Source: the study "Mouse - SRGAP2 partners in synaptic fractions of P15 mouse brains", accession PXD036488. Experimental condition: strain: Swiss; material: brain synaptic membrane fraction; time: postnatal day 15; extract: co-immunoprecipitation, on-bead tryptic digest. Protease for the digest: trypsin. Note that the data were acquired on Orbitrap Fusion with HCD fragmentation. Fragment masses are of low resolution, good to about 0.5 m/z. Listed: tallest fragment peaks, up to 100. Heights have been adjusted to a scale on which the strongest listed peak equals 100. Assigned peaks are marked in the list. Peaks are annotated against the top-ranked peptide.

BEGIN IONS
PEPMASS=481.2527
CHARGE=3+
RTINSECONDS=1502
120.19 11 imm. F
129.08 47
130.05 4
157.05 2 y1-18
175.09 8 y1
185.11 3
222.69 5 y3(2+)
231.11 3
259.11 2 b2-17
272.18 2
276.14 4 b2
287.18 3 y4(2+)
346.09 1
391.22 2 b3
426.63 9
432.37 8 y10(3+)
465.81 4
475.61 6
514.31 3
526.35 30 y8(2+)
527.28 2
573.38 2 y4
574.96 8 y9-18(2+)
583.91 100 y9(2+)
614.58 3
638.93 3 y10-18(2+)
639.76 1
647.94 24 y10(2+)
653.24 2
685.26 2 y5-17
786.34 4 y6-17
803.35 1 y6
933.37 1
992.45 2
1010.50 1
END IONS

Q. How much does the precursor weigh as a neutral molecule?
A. 1440.736 Da, calculated as (m/z − 1.00728) × 3.

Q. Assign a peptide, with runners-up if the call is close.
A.
#1 FKDTFTEELRR, 99%

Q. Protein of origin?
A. Ncbp2 antisense 2 (head to head) (Ncbp2as2, A0A0J9YTR2), residues 69 to 79.

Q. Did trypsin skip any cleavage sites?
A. Yes: after K2 and R10 (2 in all).

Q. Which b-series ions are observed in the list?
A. b2 and b3.